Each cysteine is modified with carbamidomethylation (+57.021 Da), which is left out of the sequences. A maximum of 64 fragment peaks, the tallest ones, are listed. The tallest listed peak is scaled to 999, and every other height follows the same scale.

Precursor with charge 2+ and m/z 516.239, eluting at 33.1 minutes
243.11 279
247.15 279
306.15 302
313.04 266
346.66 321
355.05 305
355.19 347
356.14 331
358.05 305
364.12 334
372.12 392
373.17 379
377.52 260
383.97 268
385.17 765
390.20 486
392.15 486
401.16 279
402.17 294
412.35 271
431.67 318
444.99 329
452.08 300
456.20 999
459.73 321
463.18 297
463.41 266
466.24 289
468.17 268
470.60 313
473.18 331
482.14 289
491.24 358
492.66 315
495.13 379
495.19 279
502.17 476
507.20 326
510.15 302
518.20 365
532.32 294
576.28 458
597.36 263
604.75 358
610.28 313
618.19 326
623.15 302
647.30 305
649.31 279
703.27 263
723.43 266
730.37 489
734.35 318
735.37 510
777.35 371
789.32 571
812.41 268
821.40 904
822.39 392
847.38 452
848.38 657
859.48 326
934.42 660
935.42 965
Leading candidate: PSAEAWNEK (prob. 80%); else anything else (prob. 20%)
Precursor neutral mass: 1030.463 Da
Fragment annotation:
456.20 → b5
385.17 → b4
934.42 → y8
390.20 → y3
576.28 → y4
847.38 → y7
373.17 → y3-NH3
647.30 → y5

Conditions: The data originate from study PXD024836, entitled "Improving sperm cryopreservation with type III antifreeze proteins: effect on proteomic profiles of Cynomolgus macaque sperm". Conditions of this sample: organism: Macaca fascicularis; material: sperm. Proteins were digested with trypsin. Analysis was carried out on timsTOF Pro.